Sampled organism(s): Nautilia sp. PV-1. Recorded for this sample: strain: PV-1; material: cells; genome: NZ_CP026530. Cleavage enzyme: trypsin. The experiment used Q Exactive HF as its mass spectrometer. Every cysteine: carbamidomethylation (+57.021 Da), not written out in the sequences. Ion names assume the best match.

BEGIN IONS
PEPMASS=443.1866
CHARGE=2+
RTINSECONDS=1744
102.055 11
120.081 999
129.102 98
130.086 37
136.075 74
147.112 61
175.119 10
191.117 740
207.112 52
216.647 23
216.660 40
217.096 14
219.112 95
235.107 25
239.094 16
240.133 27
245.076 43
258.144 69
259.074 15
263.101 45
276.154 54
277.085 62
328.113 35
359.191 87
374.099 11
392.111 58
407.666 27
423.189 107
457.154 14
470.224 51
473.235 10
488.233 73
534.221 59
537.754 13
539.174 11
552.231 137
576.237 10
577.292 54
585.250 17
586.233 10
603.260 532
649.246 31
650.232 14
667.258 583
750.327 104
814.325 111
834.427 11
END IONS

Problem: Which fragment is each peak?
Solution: 147.112 (y1 +K) | 276.154 (y2 +E) | 423.189 (y3 +M(+15.99)) | 552.231 (y4 +E) | 667.258 (y5 +D) | 814.325 (y6 +F) | 407.666 (y6++) | 219.112 (b2 +AF) | 129.102 (y1-H2O) | 130.086 (y1-NH3) | 258.144 (y2-H2O) | 359.191 (y3-CH4SO) | 488.233 (y4-CH4SO) | 534.221 (y4-H2O) | 603.260 (y5-CH4SO) | 649.246 (y5-H2O) | 650.232 (y5-NH3) | 750.327 (y6-CH4SO) | 191.117 (a2) | 235.107 (FD-CO internal) | 245.076 (DE internal) | 259.074 (EM(+15.99)-H2O internal) | 263.101 (FD internal) | 277.085 (EM(+15.99) internal) | 374.099 (DEM(+15.99)-H2O internal) | 392.111 (DEM(+15.99) internal) | 102.055 (Imm-E) | 120.081 (Imm-F)

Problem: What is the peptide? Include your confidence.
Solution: AFDEM(+15.99)EK
Estimated confidence: very strong

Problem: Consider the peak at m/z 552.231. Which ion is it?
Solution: The peak at m/z 552.231 is y4: the last 4 residues (EMEK), charge 1+.

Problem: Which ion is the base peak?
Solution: mz=120.081; ion=Imm-F; description=the immonium ion of phenylalanine

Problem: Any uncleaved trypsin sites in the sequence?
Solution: Zero.

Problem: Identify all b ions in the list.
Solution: b2.